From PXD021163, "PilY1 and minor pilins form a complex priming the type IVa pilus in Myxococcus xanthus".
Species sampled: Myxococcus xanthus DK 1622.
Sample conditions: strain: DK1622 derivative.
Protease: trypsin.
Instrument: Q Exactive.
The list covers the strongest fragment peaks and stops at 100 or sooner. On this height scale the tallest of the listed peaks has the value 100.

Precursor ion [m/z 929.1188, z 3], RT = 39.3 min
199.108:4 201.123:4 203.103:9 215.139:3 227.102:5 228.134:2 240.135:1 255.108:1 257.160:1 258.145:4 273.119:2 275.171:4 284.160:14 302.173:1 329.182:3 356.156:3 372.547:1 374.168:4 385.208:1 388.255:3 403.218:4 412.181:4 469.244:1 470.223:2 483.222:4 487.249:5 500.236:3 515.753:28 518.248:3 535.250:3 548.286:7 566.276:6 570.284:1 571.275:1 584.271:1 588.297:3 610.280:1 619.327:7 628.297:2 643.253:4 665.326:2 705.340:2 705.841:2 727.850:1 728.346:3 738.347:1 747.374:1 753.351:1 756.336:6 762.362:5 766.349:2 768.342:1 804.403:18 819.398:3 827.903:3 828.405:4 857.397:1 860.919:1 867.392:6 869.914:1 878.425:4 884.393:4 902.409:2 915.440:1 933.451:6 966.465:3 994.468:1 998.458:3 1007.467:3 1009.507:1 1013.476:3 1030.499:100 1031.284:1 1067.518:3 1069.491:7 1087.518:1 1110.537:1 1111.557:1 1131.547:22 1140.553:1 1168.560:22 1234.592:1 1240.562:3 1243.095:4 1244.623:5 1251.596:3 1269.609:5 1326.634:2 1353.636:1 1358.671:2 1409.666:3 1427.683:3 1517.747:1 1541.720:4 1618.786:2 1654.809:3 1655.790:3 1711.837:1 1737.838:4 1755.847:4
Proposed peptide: TTVTDQGASHAVTGTNLTPEGQAC[+57.0215]IQK
Confidence in the match: near certain, 99%
Also possible: -
PTMs: carbamidomethylation on C24 | Monoisotopic mass: 2784.3348 Da | Backbone bonds with an ion: 20 of 26 | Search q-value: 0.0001 | Neutral mass: 2784.335 Da
Fragment ions: {"int(TP)": 199.11, "int(TV)": 201.12, "b_2": 203.10, "int(LT)": 215.14, "int(PE)": 227.10, "int(NL)": 228.13, "int(GTN-H2O)": 255.11, "y_2-H2O": 257.16, "y_2-NH3": 258.15, "int(GTN)": 273.12, "y_2": 275.17, "b_3-H2O": 284.16, "b_3": 302.17, "int(TNL)": 329.18, "int(TGTN)": 374.17, "b_4-H2O": 385.21, "y_3": 388.26, "b_4": 403.22, "int(PEGQ)": 412.18, "int(PEGQA)": 483.22, "b_5-H2O": 500.24, "y_9++": 515.75, "b_5": 518.25, "b_11++": 535.25, "y_4": 548.29, "y_10++": 566.28, "y_5": 619.33, "b_6-H2O": 628.30, "int(PEGQAC[+57.0215])": 643.25, "b_15-H2O++": 705.34, "b_15-H2O++ M+1": 705.84, "y_6": 747.37, "b_16-H2O++": 762.36, "y_7": 804.40, "b_17-NH3++": 819.40, "b_17++": 827.90, "b_17++ M+1": 828.41, "b_18-NH3++": 869.91, "b_18++": 878.43, "y_8-H2O": 915.44, "y_8": 933.45, "b_10": 998.46, "y_9-NH3": 1013.48, "y_9": 1030.50, "b_11": 1069.49, "b_23-H2O++": 1110.54, "y_10": 1131.55, "b_12": 1168.56, "y_11": 1244.62, "b_13-H2O": 1251.60, "b_13": 1269.61, "b_14": 1326.63, "y_12": 1358.67, "b_15-H2O": 1409.67, "b_15": 1427.68, "b_16": 1541.72, "b_17": 1654.81, "b_18-H2O": 1737.84, "b_18": 1755.85}